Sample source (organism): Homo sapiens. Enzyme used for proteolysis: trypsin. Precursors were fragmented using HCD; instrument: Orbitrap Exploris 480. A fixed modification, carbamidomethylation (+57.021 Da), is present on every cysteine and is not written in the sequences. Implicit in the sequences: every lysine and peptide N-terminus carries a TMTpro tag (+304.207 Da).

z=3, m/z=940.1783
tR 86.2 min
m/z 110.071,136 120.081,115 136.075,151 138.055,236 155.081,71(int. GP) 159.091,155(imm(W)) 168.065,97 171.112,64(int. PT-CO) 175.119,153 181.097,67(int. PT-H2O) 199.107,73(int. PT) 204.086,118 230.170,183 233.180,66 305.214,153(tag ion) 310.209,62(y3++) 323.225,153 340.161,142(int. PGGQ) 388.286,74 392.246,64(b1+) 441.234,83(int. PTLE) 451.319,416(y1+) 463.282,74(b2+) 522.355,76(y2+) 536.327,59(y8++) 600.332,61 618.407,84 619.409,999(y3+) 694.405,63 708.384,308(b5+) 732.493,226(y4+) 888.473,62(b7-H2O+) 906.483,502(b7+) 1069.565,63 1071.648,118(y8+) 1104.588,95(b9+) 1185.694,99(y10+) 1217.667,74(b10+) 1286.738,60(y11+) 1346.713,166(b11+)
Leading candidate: SATGSPTPTLEWTGGPGGQLPAK [99%]
Chemical formula: C113[13C]14H202N28[15N]4O39 | Monoisotopic mass: 2817.5158 Da | Precursor mass error: -1.0 ppm | Explained intensity: 71% | Measured neutral mass: 2817.513 Da | Specificity: one end was not made by the enzyme | Order taken from the database: T3-S5, P6-T7, P8-T9, P16-Q19